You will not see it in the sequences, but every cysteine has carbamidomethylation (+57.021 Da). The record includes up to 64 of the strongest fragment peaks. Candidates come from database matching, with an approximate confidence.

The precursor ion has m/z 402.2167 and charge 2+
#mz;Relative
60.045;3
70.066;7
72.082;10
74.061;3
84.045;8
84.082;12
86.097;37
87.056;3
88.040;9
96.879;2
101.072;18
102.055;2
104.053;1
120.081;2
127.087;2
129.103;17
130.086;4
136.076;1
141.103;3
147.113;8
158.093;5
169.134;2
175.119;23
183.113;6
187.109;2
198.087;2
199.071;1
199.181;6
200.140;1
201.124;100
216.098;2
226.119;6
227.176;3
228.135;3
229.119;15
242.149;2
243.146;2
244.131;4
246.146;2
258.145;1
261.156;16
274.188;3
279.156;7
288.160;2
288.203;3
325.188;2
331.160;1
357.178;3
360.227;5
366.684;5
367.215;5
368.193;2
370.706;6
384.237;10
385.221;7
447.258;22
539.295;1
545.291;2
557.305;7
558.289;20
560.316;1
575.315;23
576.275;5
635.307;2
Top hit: DLQSVNK
Posterior probability: 0.99
Chemical formula: C33H58N10O13
Calculated monoisotopic mass: 802.4185 Da
Precursor mass error: +0.5 ppm
Matched intensity: 72%
Bond coverage: 5 of 6
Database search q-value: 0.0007
Source protein: Nucleolar protein 12 (NOP12, Q08208)
Protein positions: 329-335
Taxon: Saccharomyces cerevisiae
Measured neutral mass: 802.419 Da
Order taken from the database: D1-L2
Assignments: a(2) (201.124), immonium L/I (86.097), y(5) (575.315), y(4) (447.258), y(5)-NH3 (558.289), immonium Q (101.072), y(1)-H2O (129.103), y(2) (261.156), b(2) (229.119), immonium K-NH3 (84.082), immonium V (72.082), a(1) (88.040), y(1) (147.113), immonium Q-NH3 (84.045), y(5)-H2O^2 (279.156), y(5)-H2O (557.305), y(3) (360.227), y(2)-NH3 (244.131), y(1)-NH3 (130.086), immonium N (87.056), b(3) (357.178), immonium S (60.045), y(5)^2 (288.160), y(2)-H2O (243.146), int. SV (187.109), int. QS-H2O (198.087), int. LQ (242.149), int. QS (216.098)

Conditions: The origin of the sample is Saccharomyces cerevisiae. Recorded for this sample: treatment: anti-FLAG pull-down (bait Xrn1-FLAG); extract: SDS-PAGE in-gel tryptic digest. Peptides were produced with trypsin as the protease. Mass spectrometer Q Exactive, fragmentation HCD.